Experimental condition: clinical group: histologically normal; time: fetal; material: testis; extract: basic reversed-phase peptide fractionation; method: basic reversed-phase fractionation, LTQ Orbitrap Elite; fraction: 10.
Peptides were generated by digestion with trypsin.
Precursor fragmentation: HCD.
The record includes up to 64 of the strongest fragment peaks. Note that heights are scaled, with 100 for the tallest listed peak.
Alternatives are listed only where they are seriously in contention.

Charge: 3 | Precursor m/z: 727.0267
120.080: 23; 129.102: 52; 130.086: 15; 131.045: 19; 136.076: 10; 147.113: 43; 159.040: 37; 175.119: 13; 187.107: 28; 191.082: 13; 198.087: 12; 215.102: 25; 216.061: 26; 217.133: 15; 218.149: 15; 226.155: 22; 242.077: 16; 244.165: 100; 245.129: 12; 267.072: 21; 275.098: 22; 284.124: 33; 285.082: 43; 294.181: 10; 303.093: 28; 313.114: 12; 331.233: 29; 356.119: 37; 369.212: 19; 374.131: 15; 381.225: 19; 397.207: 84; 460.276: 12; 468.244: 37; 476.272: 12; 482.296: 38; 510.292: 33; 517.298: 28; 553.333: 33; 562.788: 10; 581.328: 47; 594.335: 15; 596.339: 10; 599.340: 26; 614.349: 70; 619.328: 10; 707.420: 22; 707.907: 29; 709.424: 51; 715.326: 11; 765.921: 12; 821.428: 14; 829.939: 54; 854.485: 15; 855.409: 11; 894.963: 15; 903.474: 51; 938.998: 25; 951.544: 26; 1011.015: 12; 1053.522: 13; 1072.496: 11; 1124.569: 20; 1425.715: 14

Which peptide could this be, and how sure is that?
[Carbamyl]-DGSAFEDGLRHPFIVNHPK
Probability correct: 99%
Close rivals: none found

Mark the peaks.
imm F (120.080), y1-H2O (129.102), y1-NH3 (130.086), a1 (131.045), y1 (147.113), b1 (159.040), b2 (216.061), internal PF-CO (217.133), y2-H2O (226.155), y2 (244.165), internal PF (245.129), a3 (275.098), b3-H2O (285.082), b3 (303.093), b4-H2O (356.119), b4 (374.131), y3 (381.225), y8^2+ (476.272), y5 (594.335), y6 (707.420), y12^2+ (707.907), y14-NH3^2+ (821.428), y14^2+ (829.939), y7 (854.485), y15-NH3^2+ (894.963), y15^2+ (903.474), y16^2+ (938.998), y8 (951.544), y18^2+ (1011.015)

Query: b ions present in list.
b1, b2, b3 and b4.

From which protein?
Double-stranded RNA-specific adenosine deaminase (ADAR, P55265), residues 1087 to 1105.

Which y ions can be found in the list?
y1, y2, y3, y5, y6, y7, y8, y12, y14, y15, y16 and y18.